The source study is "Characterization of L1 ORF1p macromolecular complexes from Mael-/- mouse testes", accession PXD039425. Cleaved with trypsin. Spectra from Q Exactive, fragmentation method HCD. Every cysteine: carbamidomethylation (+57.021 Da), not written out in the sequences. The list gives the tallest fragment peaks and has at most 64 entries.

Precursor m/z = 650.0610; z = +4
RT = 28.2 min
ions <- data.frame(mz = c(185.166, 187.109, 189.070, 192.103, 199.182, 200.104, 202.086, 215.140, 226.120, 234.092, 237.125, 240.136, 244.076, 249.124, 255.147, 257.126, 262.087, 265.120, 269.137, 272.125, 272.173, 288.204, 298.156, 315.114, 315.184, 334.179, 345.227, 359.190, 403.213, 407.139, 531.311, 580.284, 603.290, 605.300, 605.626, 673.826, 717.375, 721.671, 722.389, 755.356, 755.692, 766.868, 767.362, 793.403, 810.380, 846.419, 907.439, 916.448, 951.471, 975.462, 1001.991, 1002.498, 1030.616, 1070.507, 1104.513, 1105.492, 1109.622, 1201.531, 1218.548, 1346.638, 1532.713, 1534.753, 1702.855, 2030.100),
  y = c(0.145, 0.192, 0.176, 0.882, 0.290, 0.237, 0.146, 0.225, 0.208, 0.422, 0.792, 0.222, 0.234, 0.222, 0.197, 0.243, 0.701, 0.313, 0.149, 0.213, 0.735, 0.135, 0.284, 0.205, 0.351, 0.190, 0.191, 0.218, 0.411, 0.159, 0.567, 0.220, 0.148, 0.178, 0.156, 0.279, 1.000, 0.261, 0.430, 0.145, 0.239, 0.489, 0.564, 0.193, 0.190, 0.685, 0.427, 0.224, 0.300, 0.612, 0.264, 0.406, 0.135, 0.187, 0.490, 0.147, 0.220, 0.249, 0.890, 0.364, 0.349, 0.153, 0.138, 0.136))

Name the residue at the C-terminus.
R, arginine.

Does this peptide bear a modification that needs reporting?
Modifications to report: none.

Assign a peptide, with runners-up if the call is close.
GIYTCTAQGIWKNEEEGEKMPR
Conf.: 99%
Runners-up: none

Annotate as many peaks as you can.
272.173 -> y2 | 403.213 -> y3 | 531.311 -> y4 | 717.375 -> y6 | 359.190 -> y6^2 | 846.419 -> y7 | 975.462 -> y8 | 1104.513 -> y9 | 1218.548 -> y10 | 1346.638 -> y11 | 673.826 -> y11^2 | 1532.713 -> y12 | 766.868 -> y12^2 | 951.471 -> y16^2 | 1001.991 -> y17^2 | 721.671 -> y18^3 | 755.356 -> y19^3 | 334.179 -> b3 | 255.147 -> y2-NH3 | 1201.531 -> y10-NH3 | 907.439 -> y15-NH3^2 | 200.104 -> internal AQ | 234.092 -> internal TC-CO | 237.125 -> internal YT-CO | 244.076 -> internal TC-H2O | 257.126 -> internal AQG | 262.087 -> internal TC | 265.120 -> internal YT | 315.184 -> internal WK | 755.692 -> y19^3 13C | 767.362 -> y12^2 13C | 1002.498 -> y17^2 13C

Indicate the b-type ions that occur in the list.
b3.

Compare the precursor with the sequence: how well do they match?
The mass error is +3.8 ppm, as the calculated m/z is 650.0585.

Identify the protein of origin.
Complement C1r-A subcomponent (C1ra, Q8CG16), residues 424 to 445 (shared; other genes: 1).

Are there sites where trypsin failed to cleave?
Uncut after K12 and K19; total 2.